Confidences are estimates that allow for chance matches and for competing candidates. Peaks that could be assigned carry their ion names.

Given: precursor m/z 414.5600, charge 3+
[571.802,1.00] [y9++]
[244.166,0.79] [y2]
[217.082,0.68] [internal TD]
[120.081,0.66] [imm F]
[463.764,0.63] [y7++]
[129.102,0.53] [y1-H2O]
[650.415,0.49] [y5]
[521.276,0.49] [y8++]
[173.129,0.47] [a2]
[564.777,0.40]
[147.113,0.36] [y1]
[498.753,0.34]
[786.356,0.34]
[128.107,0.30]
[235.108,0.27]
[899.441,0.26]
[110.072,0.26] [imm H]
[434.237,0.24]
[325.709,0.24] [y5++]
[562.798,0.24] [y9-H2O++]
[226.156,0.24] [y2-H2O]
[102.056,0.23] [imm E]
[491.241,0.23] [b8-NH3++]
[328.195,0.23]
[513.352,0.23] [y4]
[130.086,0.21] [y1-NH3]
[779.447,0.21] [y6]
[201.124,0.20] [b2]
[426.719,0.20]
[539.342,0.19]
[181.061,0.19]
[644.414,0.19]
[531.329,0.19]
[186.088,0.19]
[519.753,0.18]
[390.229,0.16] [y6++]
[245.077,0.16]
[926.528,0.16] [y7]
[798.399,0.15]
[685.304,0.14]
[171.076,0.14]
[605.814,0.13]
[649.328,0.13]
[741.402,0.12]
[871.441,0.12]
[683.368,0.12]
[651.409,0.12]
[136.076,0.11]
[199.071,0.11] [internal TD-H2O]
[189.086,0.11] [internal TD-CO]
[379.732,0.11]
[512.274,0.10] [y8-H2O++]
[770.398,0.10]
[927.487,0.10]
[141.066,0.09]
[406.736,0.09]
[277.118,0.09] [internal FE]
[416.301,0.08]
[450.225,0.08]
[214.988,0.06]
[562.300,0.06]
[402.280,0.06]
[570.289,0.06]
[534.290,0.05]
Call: VTDFEHRIPK (confident)
Modified residues: none
Chemical formula: C56H88N16O16
Precursor mass error: +1.4 ppm
Share of listed intensity explained: 60%
Bond coverage: 8 of 9
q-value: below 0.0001
From protein: ATP-dependent 6-phosphofructokinase, platelet type (Pfkp, Q9WUA3)
Location: 737-746
Neutral mass: 1240.658 Da

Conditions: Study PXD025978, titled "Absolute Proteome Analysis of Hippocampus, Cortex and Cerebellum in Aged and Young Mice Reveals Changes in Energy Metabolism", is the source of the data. Sample from Mus musculus. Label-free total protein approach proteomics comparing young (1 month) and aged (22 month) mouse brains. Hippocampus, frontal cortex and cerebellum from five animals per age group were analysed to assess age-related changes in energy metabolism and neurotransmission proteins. The protein sample was treated with trypsin for digestion. Fragment spectra were generated by HCD and measured on Q Exactive HF.